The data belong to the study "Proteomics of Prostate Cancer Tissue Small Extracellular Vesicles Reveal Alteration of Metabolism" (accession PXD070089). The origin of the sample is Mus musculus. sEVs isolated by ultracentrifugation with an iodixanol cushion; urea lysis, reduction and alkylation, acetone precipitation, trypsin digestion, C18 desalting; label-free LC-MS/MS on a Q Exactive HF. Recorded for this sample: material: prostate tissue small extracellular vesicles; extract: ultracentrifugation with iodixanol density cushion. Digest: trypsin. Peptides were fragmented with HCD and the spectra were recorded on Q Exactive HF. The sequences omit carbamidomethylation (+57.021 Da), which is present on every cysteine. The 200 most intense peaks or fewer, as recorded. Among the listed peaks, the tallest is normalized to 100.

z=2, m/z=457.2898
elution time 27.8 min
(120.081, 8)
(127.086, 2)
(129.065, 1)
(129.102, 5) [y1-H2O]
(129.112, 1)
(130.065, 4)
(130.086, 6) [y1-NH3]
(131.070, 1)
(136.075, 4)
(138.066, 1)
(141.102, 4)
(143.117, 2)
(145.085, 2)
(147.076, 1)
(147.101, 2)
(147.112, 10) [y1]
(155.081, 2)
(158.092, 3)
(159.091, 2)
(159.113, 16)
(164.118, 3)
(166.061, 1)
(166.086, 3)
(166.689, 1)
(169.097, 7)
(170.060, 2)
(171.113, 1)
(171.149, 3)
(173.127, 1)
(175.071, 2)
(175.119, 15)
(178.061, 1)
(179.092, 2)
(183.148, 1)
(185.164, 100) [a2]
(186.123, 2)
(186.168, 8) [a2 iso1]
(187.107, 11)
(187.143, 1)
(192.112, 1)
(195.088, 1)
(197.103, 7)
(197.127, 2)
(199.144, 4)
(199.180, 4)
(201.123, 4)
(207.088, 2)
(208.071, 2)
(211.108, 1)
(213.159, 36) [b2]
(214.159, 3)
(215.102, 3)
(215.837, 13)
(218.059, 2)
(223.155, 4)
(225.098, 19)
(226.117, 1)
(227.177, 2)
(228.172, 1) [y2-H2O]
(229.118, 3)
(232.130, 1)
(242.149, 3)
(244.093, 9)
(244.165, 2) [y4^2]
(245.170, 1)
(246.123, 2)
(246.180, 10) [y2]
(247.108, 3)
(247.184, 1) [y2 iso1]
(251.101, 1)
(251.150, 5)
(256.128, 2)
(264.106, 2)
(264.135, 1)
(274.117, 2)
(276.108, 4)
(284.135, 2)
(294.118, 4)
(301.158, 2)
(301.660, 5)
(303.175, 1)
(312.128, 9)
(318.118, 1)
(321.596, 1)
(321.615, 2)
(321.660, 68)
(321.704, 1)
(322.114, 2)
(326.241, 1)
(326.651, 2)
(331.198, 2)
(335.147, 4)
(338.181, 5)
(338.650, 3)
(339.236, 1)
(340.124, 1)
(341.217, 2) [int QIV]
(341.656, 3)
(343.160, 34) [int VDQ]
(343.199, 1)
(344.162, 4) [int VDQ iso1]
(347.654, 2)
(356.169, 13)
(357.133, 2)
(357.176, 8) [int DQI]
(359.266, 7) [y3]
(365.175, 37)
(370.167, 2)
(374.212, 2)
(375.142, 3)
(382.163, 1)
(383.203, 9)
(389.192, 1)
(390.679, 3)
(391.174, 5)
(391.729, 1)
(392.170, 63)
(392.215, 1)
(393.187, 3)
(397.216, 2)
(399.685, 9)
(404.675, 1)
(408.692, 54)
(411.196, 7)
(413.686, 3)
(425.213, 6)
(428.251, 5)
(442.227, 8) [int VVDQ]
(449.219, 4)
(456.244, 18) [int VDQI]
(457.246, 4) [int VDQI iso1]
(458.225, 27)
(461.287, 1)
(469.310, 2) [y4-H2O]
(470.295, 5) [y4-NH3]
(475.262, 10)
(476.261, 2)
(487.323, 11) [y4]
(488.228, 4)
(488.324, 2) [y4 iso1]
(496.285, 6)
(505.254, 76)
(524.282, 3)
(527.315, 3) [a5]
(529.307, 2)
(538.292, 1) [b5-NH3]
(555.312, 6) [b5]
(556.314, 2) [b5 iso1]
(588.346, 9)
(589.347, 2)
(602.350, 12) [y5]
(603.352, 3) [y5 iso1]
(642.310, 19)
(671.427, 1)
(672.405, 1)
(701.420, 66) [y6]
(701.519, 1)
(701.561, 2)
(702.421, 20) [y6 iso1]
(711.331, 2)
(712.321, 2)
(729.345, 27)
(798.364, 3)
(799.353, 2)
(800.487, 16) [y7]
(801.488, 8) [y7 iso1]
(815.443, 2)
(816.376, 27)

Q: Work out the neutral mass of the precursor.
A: M = (m/z − 1.00728) × 2 = 912.565 Da.

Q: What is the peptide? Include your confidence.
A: IVVDQIVK
How sure: 99%

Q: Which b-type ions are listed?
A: b2 and b5.

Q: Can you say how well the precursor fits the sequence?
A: The mass error is +0.7 ppm, as the calculated m/z is 457.2895.

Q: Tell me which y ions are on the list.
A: y1, y2, y3, y4, y5, y6 and y7.

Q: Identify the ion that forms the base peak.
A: m/z 185.164 is identified as a2, representing the first 2 residues (IV), charge 1+, minus CO.